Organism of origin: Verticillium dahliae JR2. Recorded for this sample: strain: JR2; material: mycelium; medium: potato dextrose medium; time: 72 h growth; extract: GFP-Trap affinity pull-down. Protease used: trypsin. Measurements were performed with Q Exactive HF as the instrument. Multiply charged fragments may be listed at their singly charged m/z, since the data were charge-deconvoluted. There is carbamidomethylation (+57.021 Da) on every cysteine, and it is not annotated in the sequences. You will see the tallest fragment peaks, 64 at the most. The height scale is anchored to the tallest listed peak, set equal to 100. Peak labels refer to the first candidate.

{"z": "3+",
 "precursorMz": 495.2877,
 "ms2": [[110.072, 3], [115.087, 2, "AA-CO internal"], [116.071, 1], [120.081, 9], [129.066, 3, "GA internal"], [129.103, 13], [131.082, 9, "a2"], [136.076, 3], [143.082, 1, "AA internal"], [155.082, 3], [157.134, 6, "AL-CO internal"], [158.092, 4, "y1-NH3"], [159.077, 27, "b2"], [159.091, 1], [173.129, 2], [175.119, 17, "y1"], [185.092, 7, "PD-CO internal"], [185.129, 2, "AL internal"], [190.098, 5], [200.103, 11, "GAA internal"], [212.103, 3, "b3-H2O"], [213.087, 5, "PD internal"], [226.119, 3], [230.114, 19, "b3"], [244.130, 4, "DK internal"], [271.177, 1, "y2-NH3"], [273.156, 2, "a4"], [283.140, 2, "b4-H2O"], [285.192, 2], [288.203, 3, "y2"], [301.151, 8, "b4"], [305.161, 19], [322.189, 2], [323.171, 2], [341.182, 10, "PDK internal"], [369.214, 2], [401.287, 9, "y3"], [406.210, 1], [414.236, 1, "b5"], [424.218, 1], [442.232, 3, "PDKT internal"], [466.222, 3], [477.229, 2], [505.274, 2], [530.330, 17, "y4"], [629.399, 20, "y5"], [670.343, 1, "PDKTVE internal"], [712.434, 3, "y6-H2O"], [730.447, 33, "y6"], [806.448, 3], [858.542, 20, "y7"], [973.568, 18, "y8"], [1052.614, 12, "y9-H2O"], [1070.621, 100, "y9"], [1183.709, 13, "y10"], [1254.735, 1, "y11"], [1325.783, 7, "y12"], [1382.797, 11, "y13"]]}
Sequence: TGAALPDKTVEILR - 99%
Molecular formula: C65H114N18O21; Theoretical neutral mass: 1482.8406 Da; Matched intensity: 83%; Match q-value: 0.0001; Source protein: homoisocitrate dehydrogenase (BJF96_g1131, A0A2J8D203); Position in protein: 54-67; Protein's organism: Verticillium dahliae; Measured neutral mass: 1482.841 Da; Residues the ladder does not order: none